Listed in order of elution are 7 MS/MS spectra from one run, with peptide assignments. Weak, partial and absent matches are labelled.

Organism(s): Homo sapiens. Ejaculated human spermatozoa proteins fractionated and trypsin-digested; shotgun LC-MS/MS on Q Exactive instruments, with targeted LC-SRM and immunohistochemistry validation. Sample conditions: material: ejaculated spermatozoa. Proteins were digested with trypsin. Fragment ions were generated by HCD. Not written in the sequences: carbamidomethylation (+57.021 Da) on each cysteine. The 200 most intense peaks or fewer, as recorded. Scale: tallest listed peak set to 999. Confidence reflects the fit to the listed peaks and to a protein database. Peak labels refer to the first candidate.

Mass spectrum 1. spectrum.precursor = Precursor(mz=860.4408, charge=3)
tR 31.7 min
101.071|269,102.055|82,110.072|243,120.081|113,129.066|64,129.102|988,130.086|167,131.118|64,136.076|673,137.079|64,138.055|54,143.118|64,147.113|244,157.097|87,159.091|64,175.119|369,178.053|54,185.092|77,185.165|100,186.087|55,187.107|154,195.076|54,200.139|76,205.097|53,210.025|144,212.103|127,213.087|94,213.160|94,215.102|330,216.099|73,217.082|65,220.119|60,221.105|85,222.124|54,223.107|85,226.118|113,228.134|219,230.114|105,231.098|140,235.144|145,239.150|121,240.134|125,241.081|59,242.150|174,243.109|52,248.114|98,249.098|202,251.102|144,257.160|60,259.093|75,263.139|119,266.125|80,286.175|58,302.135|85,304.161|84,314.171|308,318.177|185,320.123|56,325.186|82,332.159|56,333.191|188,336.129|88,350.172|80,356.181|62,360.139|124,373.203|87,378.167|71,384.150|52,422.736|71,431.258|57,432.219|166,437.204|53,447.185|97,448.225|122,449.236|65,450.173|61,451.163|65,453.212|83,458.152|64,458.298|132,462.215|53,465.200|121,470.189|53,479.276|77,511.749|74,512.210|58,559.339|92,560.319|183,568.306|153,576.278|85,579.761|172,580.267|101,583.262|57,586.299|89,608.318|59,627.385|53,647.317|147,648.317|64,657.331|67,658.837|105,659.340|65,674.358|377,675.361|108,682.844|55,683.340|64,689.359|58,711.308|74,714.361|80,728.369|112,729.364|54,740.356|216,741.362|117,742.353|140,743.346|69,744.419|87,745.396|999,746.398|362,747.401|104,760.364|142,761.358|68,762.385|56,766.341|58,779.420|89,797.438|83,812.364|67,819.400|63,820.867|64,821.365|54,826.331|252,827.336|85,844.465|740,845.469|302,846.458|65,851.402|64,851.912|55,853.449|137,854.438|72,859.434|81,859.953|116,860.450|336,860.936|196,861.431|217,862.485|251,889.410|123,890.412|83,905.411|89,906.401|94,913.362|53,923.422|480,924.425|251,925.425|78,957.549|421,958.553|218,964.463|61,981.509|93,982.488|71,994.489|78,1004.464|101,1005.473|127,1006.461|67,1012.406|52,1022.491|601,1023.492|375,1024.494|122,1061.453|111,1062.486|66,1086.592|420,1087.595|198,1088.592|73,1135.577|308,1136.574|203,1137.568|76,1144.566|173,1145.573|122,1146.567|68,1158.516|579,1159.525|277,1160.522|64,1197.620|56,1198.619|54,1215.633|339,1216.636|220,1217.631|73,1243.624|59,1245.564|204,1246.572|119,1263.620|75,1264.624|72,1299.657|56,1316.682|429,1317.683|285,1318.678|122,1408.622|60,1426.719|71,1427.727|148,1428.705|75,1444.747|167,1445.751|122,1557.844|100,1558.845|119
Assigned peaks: 101.071 Q immonium, 102.055 E immonium, 120.081 b2-H2O^2, 136.076 Y immonium, 137.079 Y immonium+i, 175.119 y1, 185.165 internal VL-CO, 186.087 internal QG, 212.103 internal QT-H2O, 213.087 internal TE-H2O, 213.160 internal VL, 216.099 internal SQ, 223.107 internal SY-CO, 230.114 internal QT, 231.098 internal TE, 235.144 internal YV-CO, 239.150 b2-H2O, 240.134 b2-NH3, 241.081 internal EE-H2O, 242.150 internal LQ, 243.109 internal QGG, 251.102 internal SY, 257.160 b2, 259.093 internal EE, 263.139 internal YV, 304.161 y2, 332.159 internal SYV-H2O, 350.172 internal SYV, 360.139 internal TEE, 373.203 y6^2, 422.736 y7^2, 432.219 y3, 437.204 internal SSYV, 453.212 b9-H2O^2, 462.215 b9^2, 479.276 y8^2, 511.749 b10^2, 560.319 y4, 586.299 b6, 608.318 y10^2, 657.331 y5-NH3, 658.837 y11^2, 659.340 y11^2+i, 674.358 y5, 675.361 y5+i, 682.844 b13^2, 683.340 b13^2+i, 714.361 y12-NH3^2, 728.369 y6-NH3, 742.353 b8-H2O, 745.396 y6, 746.398 y6+i, 747.401 y6+2i, 760.364 b8, 779.420 y13^2, 844.465 y7, 845.469 y7+i, 854.438 p-H2O^3, 905.411 b9-H2O, 906.401 b9-NH3, 923.422 b9, 924.425 b9+i, 925.425 b9+2i, 957.549 y8, 958.553 y8+i, 1005.473 b10-NH3, 1022.491 b10, 1023.492 b10+i, 1024.494 b10+2i, 1086.592 y9, 1087.595 y9+i, 1088.592 y9+2i, 1135.577 b11, 1136.574 b11+i, 1197.620 y10-H2O, 1198.619 y10-H2O+i, 1215.633 y10, 1216.636 y10+i, 1217.631 y10+2i, 1263.620 b12, 1264.624 b12+i, 1299.657 y11-NH3, 1316.682 y11, 1317.683 y11+i, 1318.678 y11+2i, 1426.719 y12-H2O, 1427.727 y12-NH3, 1444.747 y12, 1445.751 y12+i
Top candidate: KQGGSQSSYVLQTEELVANKQQ(+0.98)R
Assignment confidence: 0.95

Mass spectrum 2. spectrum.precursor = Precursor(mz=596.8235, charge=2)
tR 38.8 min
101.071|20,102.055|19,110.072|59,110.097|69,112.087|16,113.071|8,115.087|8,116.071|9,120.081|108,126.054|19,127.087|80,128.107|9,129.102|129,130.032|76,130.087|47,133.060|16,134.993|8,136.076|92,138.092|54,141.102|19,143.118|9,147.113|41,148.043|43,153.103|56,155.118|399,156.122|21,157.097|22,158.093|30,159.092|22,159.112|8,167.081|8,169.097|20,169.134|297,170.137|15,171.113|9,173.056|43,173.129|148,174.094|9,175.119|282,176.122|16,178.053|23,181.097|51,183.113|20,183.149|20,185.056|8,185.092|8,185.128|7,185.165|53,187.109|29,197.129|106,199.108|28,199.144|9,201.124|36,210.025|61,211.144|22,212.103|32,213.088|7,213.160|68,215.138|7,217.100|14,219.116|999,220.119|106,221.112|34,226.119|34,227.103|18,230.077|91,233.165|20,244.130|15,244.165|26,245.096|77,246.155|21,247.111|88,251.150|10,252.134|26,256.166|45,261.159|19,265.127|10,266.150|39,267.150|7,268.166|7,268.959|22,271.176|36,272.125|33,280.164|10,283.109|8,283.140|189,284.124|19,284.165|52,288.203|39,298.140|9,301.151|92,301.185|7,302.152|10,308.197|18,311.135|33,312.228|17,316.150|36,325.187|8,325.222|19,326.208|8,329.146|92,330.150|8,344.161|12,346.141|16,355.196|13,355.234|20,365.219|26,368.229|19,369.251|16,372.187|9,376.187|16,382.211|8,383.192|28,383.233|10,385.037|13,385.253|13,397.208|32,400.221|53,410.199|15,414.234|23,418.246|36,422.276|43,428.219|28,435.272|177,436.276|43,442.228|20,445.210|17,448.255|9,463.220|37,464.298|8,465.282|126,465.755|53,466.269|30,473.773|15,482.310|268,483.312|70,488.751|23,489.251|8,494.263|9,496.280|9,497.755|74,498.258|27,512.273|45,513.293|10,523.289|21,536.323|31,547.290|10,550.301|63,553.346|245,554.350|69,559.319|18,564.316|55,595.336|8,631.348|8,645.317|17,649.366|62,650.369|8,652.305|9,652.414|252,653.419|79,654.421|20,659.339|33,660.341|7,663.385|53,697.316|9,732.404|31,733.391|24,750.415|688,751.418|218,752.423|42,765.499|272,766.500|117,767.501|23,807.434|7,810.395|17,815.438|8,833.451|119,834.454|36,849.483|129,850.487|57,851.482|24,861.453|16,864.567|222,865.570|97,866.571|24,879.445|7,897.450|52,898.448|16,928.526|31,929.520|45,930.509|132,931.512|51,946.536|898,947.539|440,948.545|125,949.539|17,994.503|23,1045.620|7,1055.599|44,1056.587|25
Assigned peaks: 102.055 E immonium, 112.087 R-NH3 immonium, 120.081 F immonium, 158.093 y1-NH3, 175.119 y1, 176.122 y1+i, 183.113 b2-CH4SO, 219.116 a2, 220.119 a2+i, 247.111 b2, 271.176 y2-NH3, 280.164 b3-CH4SO, 288.203 y2, 298.140 internal SVE-H2O, 316.150 internal SVE, 344.161 b3, 376.187 internal VEF, 418.246 y3-NH3, 435.272 y3, 436.276 y3+i, 463.220 internal SVEF, 466.269 b5-CH4SO, 473.773 y8^2, 512.273 internal PVSVE, 547.290 y4-NH3, 564.316 y4, 659.339 internal PVSVEF, 660.341 internal PVSVEF+i, 663.385 y5, 732.404 y6-H2O, 733.391 y6-NH3, 750.415 y6, 751.418 y6+i, 752.423 y6+2i, 849.483 y7, 850.487 y7+i, 928.526 y8-H2O, 946.536 y8, 947.539 y8+i, 948.545 y8+2i
Top candidate: M(+15.99)VPVSVEFIR
Assignment confidence: 0.99

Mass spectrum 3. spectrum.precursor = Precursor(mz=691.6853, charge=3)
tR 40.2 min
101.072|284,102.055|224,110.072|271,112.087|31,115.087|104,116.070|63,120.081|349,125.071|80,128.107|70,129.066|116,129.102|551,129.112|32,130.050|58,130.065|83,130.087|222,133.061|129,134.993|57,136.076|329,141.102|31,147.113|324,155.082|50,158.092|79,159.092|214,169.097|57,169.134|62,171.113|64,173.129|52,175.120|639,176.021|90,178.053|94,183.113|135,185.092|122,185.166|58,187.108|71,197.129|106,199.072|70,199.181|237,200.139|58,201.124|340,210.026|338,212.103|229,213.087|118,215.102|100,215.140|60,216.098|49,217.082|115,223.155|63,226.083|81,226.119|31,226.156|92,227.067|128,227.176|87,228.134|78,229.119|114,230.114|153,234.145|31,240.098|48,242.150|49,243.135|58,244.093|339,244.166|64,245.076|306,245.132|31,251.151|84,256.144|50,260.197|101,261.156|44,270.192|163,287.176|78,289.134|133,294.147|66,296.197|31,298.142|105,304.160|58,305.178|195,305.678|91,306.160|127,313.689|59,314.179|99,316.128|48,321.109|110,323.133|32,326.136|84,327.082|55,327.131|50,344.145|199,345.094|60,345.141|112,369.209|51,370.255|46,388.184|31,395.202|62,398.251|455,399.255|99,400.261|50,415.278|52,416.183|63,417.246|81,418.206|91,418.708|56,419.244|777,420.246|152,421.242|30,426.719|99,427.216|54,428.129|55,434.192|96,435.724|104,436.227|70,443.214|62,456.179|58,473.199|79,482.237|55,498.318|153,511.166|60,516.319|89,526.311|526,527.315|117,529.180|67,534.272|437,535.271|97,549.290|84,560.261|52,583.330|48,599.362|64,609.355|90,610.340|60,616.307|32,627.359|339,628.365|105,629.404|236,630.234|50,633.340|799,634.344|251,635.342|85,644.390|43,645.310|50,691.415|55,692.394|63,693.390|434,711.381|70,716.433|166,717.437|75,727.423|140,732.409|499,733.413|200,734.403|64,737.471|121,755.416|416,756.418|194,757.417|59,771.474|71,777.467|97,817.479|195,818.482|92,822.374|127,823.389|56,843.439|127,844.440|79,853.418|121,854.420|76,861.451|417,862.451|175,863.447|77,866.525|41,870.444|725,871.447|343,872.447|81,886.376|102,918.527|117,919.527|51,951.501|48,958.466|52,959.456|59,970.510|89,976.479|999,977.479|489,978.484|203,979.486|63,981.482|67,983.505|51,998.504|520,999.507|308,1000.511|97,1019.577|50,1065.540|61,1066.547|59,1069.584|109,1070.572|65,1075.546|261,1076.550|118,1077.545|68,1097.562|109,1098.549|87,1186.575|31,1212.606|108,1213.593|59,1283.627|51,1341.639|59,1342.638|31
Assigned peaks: 101.072 Q immonium, 102.055 E immonium, 112.087 R-NH3 immonium, 158.092 y1-NH3, 175.120 y1, 187.108 internal VD-CO, 200.139 internal QV-CO, 201.124 internal EV-CO, 212.103 internal QT-H2O, 215.102 internal VD, 216.098 internal QN(+0.98)-CO, 217.082 internal DE-CO, 227.067 internal DE-H2O, 228.134 internal QV, 229.119 internal EV, 230.114 internal QT, 242.150 internal LQ, 244.093 internal QN(+0.98), 245.076 internal DE, 245.132 internal IM, 270.192 b2, 289.134 y2-NH3, 305.178 b5-H2O^2, 305.678 b5-H2O^2+i, 306.160 y2, 314.179 b5^2, 326.136 internal VDE-H2O, 327.131 internal TQN(+0.98)-H2O, 344.145 internal VDE, 345.141 internal TQN(+0.98), 369.209 b6-H2O^2, 370.255 a3, 398.251 b3, 399.255 b3+i, 400.261 b3+2i, 419.244 y3, 420.246 y3+i, 426.719 b7-H2O^2, 427.216 b7-NH3^2, 435.724 b7^2, 436.227 b7^2+i, 443.214 internal VDEV, 473.199 internal QTQN(+0.98), 498.318 a4, 526.311 b4, 527.315 b4+i, 534.272 y4, 535.271 y4+i, 549.290 b9^2, 599.362 a5, 627.359 b5, 628.365 b5+i, 633.340 y5, 634.344 y5+i, 635.342 y5+2i, 727.423 a6, 732.409 y6, 733.413 y6+i, 755.416 b6, 756.418 b6+i, 757.417 b6+2i, 843.439 y7-H2O, 844.440 y7-H2O+i, 853.418 b7-NH3, 854.420 b7-NH3+i, 861.451 y7, 862.451 y7+i, 863.447 y7+2i, 870.444 b7, 871.447 b7+i, 872.447 b7+2i, 958.466 y8-H2O, 959.456 y8-NH3, 970.510 a8, 976.479 y8, 977.479 y8+i, 978.484 y8+2i, 979.486 y8+3i, 981.482 b8-NH3, 998.504 b8, 999.507 b8+i, 1000.511 b8+2i, 1075.546 y9, 1076.550 y9+i, 1077.545 y9+2i, 1097.562 b9, 1186.575 y10-NH3, 1212.606 b10, 1341.639 b11, 1342.638 b11+i
Top candidate: RLQQTQN(+0.98)QVDEVVDIMR
Assignment confidence: 0.98

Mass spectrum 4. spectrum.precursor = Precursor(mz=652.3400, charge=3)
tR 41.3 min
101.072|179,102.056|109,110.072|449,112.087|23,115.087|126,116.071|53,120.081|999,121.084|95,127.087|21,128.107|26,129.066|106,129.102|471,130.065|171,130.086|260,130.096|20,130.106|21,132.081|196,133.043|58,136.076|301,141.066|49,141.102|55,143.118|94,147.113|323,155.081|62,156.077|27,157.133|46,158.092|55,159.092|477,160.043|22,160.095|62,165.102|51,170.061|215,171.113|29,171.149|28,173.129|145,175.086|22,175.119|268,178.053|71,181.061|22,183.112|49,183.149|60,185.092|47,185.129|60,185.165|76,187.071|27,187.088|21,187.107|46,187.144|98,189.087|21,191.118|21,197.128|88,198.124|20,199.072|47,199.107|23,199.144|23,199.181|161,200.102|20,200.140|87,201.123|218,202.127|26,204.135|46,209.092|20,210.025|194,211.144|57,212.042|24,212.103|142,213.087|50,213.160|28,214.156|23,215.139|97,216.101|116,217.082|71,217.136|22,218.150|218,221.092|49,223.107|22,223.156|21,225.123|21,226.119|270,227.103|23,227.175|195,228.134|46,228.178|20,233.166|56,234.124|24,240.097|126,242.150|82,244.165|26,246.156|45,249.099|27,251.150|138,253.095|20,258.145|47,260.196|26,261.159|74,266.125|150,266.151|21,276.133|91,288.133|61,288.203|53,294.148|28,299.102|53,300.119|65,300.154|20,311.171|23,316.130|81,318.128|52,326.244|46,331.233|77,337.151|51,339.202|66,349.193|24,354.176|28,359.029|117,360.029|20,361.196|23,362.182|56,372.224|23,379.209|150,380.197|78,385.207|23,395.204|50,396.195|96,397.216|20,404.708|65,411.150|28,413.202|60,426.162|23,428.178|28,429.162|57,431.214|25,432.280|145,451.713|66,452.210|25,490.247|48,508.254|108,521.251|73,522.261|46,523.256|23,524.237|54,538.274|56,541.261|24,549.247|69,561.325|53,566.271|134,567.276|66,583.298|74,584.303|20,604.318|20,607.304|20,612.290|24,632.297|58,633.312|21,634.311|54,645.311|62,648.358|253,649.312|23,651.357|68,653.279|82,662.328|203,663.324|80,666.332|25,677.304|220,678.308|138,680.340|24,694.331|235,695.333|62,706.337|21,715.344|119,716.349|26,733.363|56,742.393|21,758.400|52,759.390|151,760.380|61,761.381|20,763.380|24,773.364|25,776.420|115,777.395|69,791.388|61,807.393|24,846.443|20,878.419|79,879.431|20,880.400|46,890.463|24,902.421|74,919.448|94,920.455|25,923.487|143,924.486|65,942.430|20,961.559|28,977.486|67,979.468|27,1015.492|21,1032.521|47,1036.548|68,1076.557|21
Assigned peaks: 101.072 Q immonium, 102.056 E immonium, 110.072 H immonium, 120.081 F immonium, 121.084 F immonium+i, 129.102 y1-H2O, 130.086 y1-NH3, 147.113 y1, 157.133 internal LA-CO, 159.092 W immonium, 160.095 W immonium+i, 185.129 internal LA, 187.144 internal TL-CO, 189.087 internal SE-CO, 197.128 internal TL-H2O, 198.124 internal QP-CO, 199.072 internal SE-H2O, 200.140 y2-H2O, 201.123 y2-NH3, 202.127 y2-NH3+i, 214.156 internal QL-CO, 215.139 internal TL, 217.082 internal SE, 218.150 y2, 223.156 internal LH-CO, 226.119 internal QP, 233.166 internal LF-CO, 242.150 internal QL, 251.150 internal LH, 261.159 internal LF, 266.125 internal HQ, 276.133 internal FQ, 288.133 a2, 300.119 internal SET-H2O, 316.130 b2, 318.128 internal SET, 331.233 y3, 339.202 internal PQL, 354.176 internal QPQ, 379.209 internal LHQ, 380.197 y7-NH3^2, 396.195 b6^2, 431.214 internal SETL, 432.280 y4, 451.713 b7-NH3^2, 452.210 b7-NH3^2+i, 508.254 b8-NH3^2, 538.274 a4, 561.325 y5, 566.271 b4, 567.276 b4+i, 648.358 y6, 666.332 a5, 677.304 b5-NH3, 678.308 b5-NH3+i, 694.331 b5, 695.333 b5+i, 758.400 y7-H2O, 759.390 y7-NH3, 773.364 b6-H2O, 776.420 y7, 791.388 b6, 902.421 b7-NH3, 919.448 b7, 920.455 b7+i, 923.487 y8, 924.486 y8+i, 1015.492 b8-NH3, 1032.521 b8
Top candidate: WELHQPQLFQSETLAK
Assignment confidence: 0.99

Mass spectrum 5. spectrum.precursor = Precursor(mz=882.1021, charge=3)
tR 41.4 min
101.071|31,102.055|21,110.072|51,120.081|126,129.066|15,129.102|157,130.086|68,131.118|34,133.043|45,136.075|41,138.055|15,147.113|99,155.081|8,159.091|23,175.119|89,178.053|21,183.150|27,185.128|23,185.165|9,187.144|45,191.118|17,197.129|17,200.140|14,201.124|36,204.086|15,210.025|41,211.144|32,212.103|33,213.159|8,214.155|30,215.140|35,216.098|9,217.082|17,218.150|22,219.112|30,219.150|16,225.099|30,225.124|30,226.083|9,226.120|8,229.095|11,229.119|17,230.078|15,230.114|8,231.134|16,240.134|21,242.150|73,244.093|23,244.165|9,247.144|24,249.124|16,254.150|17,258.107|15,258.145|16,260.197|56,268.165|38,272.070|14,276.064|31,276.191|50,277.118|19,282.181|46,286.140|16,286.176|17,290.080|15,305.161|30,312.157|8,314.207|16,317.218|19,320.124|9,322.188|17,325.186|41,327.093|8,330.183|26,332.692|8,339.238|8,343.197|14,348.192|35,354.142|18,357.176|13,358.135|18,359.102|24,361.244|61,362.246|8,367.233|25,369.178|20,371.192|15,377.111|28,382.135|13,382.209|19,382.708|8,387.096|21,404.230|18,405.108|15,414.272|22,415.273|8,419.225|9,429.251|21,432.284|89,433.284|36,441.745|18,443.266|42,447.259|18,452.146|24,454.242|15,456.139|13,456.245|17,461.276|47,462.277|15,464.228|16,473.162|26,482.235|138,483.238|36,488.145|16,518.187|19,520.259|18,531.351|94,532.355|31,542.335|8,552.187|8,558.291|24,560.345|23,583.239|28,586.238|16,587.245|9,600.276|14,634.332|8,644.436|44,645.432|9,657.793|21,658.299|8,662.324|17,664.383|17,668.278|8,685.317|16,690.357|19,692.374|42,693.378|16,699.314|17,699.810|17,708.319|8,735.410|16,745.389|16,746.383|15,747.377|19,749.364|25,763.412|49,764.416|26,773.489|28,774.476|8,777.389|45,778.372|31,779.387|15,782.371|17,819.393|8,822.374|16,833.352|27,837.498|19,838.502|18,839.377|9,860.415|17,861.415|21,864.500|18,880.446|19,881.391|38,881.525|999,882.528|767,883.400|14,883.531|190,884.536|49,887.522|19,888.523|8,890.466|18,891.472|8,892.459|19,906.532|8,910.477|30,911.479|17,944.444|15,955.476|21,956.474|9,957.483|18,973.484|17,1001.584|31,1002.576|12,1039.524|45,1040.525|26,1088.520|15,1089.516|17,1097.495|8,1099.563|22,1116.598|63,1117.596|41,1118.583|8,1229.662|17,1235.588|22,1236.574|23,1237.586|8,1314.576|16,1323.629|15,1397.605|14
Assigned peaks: 102.055 E immonium, 110.072 H immonium, 120.081 F immonium, 129.102 y1-H2O, 130.086 y1-NH3, 133.043 C(cam) immonium, 147.113 y1, 240.134 b2-H2O, 258.145 b2, 260.197 y2, 268.165 internal ATI-H2O, 282.181 internal PLA, 286.176 internal ATI, 314.207 y6-NH3^2, 354.142 internal ESH, 357.176 internal NEI, 358.135 internal NNE, 359.102 internal CDT-H2O, 361.244 y3, 362.246 y3+i, 377.111 internal CDT, 382.209 b7^2, 382.708 b7^2+i, 387.096 internal ECD-H2O, 405.108 internal ECD, 414.272 y4-H2O, 415.273 y4-H2O+i, 429.251 internal PLAF, 432.284 y4, 433.284 y4+i, 454.242 a4, 456.245 internal NEIV, 464.228 b4-H2O, 473.162 internal DNNE, 482.235 b4, 483.238 b4+i, 520.259 b9^2, 531.351 y5, 532.355 y5+i, 558.291 internal PLAFE, 600.276 b10^2, 644.436 y6, 657.793 b11^2, 658.299 b11^2+i, 664.383 a6, 692.374 b6, 693.378 b6+i, 699.314 b12-H2O^2, 699.810 b12-NH3^2, 708.319 b12^2, 746.383 b7-NH3, 763.412 b7, 764.416 b7+i, 822.374 b14^2, 887.522 y8, 888.523 y8+i, 892.459 b8-H2O, 910.477 b8, 911.479 b8+i, 1039.524 b9, 1040.525 b9+i, 1099.563 y10-NH3, 1116.598 y10, 1117.596 y10+i, 1229.662 y11, 1314.576 b11, 1397.605 b12-H2O
Top candidate: KESHPLAFECDTLDNNEIVATIK
Assignment confidence: 0.99

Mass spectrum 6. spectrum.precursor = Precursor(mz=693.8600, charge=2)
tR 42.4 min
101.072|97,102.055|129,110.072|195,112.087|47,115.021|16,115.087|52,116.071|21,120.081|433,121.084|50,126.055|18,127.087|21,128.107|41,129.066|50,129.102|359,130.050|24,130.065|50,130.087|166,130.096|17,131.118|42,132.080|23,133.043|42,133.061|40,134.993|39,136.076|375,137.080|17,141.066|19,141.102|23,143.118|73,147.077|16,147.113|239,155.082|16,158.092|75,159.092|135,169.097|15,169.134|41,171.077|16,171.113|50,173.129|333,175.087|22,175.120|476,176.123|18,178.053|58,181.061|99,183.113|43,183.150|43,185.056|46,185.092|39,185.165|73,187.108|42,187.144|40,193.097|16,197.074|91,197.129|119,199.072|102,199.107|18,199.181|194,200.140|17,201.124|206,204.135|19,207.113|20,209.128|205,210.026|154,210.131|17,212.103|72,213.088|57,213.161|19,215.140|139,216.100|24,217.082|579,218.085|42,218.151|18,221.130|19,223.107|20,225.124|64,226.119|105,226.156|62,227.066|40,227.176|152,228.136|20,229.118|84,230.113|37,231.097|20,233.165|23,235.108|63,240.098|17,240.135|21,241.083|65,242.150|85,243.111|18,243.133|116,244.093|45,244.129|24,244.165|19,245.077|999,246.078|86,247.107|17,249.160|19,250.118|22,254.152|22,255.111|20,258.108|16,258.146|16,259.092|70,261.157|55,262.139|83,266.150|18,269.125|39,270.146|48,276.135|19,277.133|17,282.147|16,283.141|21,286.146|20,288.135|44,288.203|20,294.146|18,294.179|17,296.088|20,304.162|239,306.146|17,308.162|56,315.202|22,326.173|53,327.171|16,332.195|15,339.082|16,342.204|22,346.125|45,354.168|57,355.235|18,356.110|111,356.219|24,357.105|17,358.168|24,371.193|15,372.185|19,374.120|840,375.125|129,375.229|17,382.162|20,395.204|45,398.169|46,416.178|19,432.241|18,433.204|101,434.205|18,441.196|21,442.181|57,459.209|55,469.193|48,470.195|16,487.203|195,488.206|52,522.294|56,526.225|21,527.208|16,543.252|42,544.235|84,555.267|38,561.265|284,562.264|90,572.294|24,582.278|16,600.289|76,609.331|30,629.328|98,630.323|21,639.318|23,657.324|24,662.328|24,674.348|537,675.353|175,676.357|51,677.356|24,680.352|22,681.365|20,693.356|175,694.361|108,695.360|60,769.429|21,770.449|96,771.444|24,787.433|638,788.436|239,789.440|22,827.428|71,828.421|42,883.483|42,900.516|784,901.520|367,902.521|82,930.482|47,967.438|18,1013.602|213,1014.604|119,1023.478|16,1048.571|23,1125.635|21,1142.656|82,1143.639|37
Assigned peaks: 101.072 Q immonium, 102.055 E immonium, 112.087 R-NH3 immonium, 158.092 y1-NH3, 175.120 y1, 176.123 y1+i, 199.181 internal IL-CO, 215.140 internal EI-CO, 217.082 a2, 218.085 a2+i, 225.124 internal EI-H2O, 227.066 b2-H2O, 227.176 internal IL, 230.113 internal QE-CO, 231.097 internal EE-CO, 240.098 internal QE-H2O, 241.083 internal EE-H2O, 242.150 internal LQ, 243.133 internal EI, 245.077 b2, 246.078 b2+i, 258.108 internal QE, 259.092 internal EE, 304.162 y2, 346.125 a3, 355.235 internal LLQ, 356.110 b3-H2O, 356.219 internal EIL, 371.193 internal LQE, 374.120 b3, 375.125 b3+i, 416.178 y3-NH3, 433.204 y3, 434.205 y3+i, 459.209 a4, 469.193 b4-H2O, 470.195 b4-H2O+i, 487.203 b4, 488.206 b4+i, 543.252 y4-H2O, 544.235 y4-NH3, 561.265 y4, 562.264 y4+i, 572.294 a5, 582.278 b5-H2O, 600.289 b5, 657.324 y5-NH3, 674.348 y5, 675.353 y5+i, 676.357 y5+2i, 677.356 y5+3i, 769.429 y6-H2O, 787.433 y6, 788.436 y6+i, 789.440 y6+2i, 883.483 y7-NH3, 900.516 y7, 901.520 y7+i, 902.521 y7+2i, 1013.602 y8, 1014.604 y8+i
Top candidate: DEEILLLQEER
Assignment confidence: 0.99

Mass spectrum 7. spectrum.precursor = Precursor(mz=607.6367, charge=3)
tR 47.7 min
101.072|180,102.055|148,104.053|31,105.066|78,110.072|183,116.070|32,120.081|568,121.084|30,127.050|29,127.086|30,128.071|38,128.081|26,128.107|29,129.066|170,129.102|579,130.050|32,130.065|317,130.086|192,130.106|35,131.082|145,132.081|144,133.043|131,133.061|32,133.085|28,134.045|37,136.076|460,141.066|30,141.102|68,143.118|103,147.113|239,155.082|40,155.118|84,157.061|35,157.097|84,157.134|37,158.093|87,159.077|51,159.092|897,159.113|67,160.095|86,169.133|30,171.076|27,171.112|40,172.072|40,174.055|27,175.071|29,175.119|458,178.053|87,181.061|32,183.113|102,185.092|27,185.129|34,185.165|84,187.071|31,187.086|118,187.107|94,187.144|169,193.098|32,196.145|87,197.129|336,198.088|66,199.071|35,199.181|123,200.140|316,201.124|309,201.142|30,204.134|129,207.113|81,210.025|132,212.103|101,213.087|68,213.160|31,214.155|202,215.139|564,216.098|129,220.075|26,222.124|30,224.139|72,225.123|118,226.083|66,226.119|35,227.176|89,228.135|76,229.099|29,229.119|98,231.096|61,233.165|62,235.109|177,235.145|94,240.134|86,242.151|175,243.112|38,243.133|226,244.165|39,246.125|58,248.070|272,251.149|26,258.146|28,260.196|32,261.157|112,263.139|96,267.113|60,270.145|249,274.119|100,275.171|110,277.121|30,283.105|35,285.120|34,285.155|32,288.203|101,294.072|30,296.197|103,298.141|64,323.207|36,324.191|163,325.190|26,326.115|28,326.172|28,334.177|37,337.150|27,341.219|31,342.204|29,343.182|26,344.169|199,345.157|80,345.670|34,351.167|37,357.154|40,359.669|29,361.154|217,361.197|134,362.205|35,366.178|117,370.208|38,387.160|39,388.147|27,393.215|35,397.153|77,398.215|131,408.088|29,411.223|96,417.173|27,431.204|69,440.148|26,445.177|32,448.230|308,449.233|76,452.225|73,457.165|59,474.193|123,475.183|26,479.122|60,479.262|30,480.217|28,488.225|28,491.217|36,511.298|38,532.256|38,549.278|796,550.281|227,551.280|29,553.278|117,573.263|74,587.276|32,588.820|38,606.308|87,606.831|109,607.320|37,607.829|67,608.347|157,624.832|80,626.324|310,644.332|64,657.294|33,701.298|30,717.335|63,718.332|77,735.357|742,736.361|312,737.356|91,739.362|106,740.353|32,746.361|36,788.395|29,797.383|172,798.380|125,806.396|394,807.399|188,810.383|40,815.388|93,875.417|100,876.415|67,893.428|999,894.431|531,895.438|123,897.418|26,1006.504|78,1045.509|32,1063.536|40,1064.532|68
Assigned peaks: 101.072 a1, 158.093 y1-NH3, 159.092 W immonium, 160.095 W immonium+i, 175.119 y1, 214.155 a2, 224.139 b2-H2O, 225.123 b2-NH3, 240.134 internal GLS-H2O, 242.151 b2, 258.146 internal GLS, 323.207 b3-H2O, 324.191 b3-NH3, 341.219 b3, 344.169 y2-NH3, 345.157 internal SAW, 359.669 y5-NH3^2, 361.197 y2, 388.147 internal SQN(+0.98)G, 411.223 b4-NH3, 431.204 y3-NH3, 448.230 y3, 449.233 y3+i, 532.256 y4-NH3, 549.278 y4, 550.281 y4+i, 551.280 y4+2i, 718.332 y5-NH3, 735.357 y5, 736.361 y5+i, 740.353 b7-H2O, 797.383 b8-H2O, 798.380 b8-H2O+i, 806.396 y6, 807.399 y6+i, 815.388 b8, 875.417 y7-H2O, 876.415 y7-H2O+i, 893.428 y7, 894.431 y7+i, 895.438 y7+2i, 1006.504 y8, 1063.536 y9
Top candidate: QIVSSQN(+0.98)GLSAWTSWR
Assignment confidence: 0.75
Also possible: QIVSSQ(+0.98)NGLSAWTSWR - 0.20